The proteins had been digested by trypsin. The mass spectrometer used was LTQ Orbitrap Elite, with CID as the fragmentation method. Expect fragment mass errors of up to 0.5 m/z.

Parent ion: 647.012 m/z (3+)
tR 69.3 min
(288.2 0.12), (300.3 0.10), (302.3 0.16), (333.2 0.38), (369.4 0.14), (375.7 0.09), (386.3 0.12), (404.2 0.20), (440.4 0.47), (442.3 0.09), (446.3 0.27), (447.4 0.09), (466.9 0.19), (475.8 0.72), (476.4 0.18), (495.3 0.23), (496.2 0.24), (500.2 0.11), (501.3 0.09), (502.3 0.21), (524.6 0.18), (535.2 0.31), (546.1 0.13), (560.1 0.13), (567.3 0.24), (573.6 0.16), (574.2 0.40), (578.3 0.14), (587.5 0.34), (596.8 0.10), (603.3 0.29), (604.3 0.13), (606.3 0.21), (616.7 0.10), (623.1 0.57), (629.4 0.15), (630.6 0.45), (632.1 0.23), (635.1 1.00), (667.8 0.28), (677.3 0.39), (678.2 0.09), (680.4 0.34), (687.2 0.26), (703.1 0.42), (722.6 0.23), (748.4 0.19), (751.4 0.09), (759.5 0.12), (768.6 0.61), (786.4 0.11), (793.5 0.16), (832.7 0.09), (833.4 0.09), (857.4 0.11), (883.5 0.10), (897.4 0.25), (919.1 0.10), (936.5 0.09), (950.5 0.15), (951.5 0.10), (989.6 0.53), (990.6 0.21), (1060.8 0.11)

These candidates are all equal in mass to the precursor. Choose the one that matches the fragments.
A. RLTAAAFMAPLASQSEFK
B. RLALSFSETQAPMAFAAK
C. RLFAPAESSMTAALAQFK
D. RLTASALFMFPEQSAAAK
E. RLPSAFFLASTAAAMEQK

E, sequence RLPSAFFLASTAAAMEQK. Match counts for b and y ions: 5 for A, 2 for B, 9 for C, 6 for D and 17 for E.

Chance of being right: 99%
Fragment annotation:
404.2 y3
535.2 y4
606.3 y5
677.3 y6
748.4 y7
936.5 y9
466.9 b8 2+
502.3 b9 2+
546.1 b10 2+
632.1 b12 2+
703.1 b14 2+
768.6 b15 2+
587.5 b11-H2O 2+
623.1 b12-H2O 2+
678.2 y6 M+1